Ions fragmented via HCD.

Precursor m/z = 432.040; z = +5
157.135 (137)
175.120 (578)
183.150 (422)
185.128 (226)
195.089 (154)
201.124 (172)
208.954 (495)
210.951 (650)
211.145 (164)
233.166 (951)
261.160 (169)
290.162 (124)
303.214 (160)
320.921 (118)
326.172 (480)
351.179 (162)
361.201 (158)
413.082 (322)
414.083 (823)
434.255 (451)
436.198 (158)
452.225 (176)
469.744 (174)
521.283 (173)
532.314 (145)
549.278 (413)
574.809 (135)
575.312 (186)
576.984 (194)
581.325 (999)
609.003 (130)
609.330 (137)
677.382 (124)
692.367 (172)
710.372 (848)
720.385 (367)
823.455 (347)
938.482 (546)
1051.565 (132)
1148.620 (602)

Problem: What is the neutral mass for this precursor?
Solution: With 1.00728 as the proton mass, (m/z − 1.00728) × 5 = 2155.164 Da.

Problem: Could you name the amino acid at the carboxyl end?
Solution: R (arginine).

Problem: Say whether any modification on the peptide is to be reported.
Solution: Nope.

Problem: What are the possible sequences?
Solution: FIAPSGHGLKPLDIEFMKR
Confidence in the match: high, 99%

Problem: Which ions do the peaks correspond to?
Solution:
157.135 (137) int(IA-CO)
175.120 (578) y1+
183.150 (422) int(PL-CO)
185.128 (226) int(IA)
195.089 (154) int(GH)
201.124 (172) none
208.954 (495) none
210.951 (650) none
211.145 (164) int(PL)
233.166 (951) a2+
261.160 (169) b2+
290.162 (124) none
303.214 (160) y2+
320.921 (118) none
326.172 (480) int(PLD)
351.179 (162) none
361.201 (158) none
413.082 (322) none
414.083 (823) none
434.255 (451) y3+
436.198 (158) int(PSGHG)
452.225 (176) none
469.744 (174) y7++
521.283 (173) none
532.314 (145) none
549.278 (413) int(PSGHGL)
574.809 (135) y9++
575.312 (186) y9++ iso1
576.984 (194) none
581.325 (999) y4+
609.003 (130) y16+++
609.330 (137) none
677.382 (124) none
692.367 (172) y5-H2O+
710.372 (848) b7+
720.385 (367) none
823.455 (347) y6+
938.482 (546) y7+
1051.565 (132) y8+
1148.620 (602) y9+

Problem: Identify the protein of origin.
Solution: Septin-7 (SEPTIN7, Q16181), residues 164 to 182.

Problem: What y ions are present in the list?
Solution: y1, y2, y3, y4, y6, y7, y8, y9 and y16.

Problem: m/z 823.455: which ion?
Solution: m/z 823.455 is due to y6+, that is, the last 6 residues (IEFMKR), charge 1+.